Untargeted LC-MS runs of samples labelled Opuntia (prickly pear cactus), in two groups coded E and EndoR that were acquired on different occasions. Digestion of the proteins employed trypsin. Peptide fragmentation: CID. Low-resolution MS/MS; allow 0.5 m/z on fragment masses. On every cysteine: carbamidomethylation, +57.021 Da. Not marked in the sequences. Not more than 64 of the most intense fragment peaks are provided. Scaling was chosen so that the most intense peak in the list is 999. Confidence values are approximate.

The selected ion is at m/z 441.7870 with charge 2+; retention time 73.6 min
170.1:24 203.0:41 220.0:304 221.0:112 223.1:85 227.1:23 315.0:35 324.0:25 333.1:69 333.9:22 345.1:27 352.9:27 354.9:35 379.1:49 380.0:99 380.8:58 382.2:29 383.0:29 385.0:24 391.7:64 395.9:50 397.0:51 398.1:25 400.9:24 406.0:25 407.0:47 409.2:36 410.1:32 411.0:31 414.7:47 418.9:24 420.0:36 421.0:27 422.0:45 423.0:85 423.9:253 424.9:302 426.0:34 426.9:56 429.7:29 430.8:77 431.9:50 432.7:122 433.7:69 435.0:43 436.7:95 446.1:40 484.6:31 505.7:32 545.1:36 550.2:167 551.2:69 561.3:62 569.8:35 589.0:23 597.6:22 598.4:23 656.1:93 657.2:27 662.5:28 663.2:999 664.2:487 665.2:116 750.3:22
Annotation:
- y2, 220.0
- y3, 333.1
- y4, 446.1
- y6, 656.1
- b2, 227.1
- b3, 324.0
- b5, 550.2
- b6, 663.2
- b7, 750.3
- y3-H2O, 315.0
- prec-H2O(2+), 432.7
- b5 iso1, 551.2
- y6 iso1, 657.2
- b6 iso1, 664.2
Shortlist:
1. LIPILLSN 0.95
Calculated mass: 881.5586 Da
Error: +1.0 ppm
Explained intensity: 48%
Order not fixed by the main ion series: none